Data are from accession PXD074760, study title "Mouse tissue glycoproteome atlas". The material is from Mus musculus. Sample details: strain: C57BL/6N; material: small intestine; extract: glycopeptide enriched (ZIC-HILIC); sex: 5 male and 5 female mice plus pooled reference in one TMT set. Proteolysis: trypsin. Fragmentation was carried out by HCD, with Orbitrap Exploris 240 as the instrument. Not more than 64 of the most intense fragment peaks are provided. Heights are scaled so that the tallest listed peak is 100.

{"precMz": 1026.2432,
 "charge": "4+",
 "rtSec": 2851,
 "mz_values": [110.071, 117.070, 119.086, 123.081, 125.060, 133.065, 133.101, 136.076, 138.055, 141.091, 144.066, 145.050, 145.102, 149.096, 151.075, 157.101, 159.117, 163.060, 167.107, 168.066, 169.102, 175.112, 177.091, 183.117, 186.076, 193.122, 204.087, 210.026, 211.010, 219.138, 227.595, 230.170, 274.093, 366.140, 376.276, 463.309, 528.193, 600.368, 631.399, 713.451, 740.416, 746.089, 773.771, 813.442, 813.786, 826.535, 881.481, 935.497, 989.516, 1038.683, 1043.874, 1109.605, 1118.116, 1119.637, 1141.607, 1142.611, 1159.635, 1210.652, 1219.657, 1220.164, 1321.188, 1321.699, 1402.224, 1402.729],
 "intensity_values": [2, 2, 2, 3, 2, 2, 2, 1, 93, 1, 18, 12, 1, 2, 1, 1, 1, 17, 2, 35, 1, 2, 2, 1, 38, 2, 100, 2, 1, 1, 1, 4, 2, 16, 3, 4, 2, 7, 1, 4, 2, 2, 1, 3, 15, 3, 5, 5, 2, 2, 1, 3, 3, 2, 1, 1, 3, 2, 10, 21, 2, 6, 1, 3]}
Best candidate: (+229.16)-FTC(+57.02)NQTTDVIIIHSK(+229.16) plus an N-glycan near 1867 Da; its composition is open
Conf.: high, 90%
Precursor neutral mass: 4100.944 Da
Interpreted peaks:
110.07  imm(H)
138.06  HexNAc fragment oxonium
144.07  HexNAc fragment oxonium
168.07  HexNAc-2H2O oxonium
186.08  HexNAc-H2O oxonium
204.09  HexNAc oxonium
230.17  tag ion
366.14  HexHexNAc oxonium
376.28  y(1)
463.31  y(2)
528.19  Hex2HexNAc oxonium
600.37  y(3)
713.45  y(4)
813.44  Y1^3+
826.54  y(5)
1038.68  y(7)
1118.12  Y0^2+
1219.66  Y1^2+
1220.16  Y1^2+ M+1
1321.19  Y2^2+
1321.70  Y2^2+ M+1
1402.22  Y3^2+
1402.73  Y3^2+ M+1